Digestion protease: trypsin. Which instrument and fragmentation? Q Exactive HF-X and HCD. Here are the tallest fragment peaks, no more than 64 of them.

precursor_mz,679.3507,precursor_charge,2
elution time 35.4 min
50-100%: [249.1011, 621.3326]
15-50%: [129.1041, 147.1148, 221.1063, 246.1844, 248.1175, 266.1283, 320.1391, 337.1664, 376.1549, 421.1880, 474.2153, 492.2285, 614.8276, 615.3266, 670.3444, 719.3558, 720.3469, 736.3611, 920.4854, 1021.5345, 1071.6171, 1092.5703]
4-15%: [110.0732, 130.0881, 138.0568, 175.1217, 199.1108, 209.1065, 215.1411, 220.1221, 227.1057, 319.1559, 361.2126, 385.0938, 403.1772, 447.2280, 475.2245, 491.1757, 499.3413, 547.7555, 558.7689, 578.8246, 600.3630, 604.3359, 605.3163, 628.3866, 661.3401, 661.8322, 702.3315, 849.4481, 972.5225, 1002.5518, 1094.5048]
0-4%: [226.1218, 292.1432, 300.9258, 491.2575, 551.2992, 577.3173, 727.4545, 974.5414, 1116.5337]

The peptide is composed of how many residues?
Number of residues: 12.

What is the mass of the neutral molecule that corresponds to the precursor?
The calculation (m/z − 1.00728) × 2 returns 1356.687 Da.

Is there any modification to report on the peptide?
No, none to report.

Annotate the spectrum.
147.1148: y1, 246.1844: y2, 361.2126: y3, 621.3326: y5, 736.3611: y6, 849.4481: y7, 920.4854: y8, 1021.5345: y9, 1092.5703: y10, 266.1283: b2, 337.1664: b3, 129.1041: y1-H2O, 130.0881: y1-NH3, 248.1175: b2-H2O, 249.1011: b2-NH3, 319.1559: b3-H2O, 320.1391: b3-NH3, 421.1880: b4-NH3, 492.2285: b5-NH3, 605.3163: b6-NH3, 719.3558: b7-H2O, 720.3469: b7-NH3, 1094.5048: b10-H2O, 547.7555: b10-H2O++, 670.3444: prec-H2O++, 209.1065: int. HA, 376.1549: int. DPY, 475.2245: int. PYDV, 110.0732: imm(H)

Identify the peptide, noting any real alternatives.
QHATAIDPYDVK
Certainty: high

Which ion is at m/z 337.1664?
m/z 337.1664 is due to b3, that is, the first 3 residues (QHA), charge 1+.

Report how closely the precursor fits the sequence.
Error in ppm: +14.3 (calculated m/z 679.3410).

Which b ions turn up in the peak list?
b2 and b3.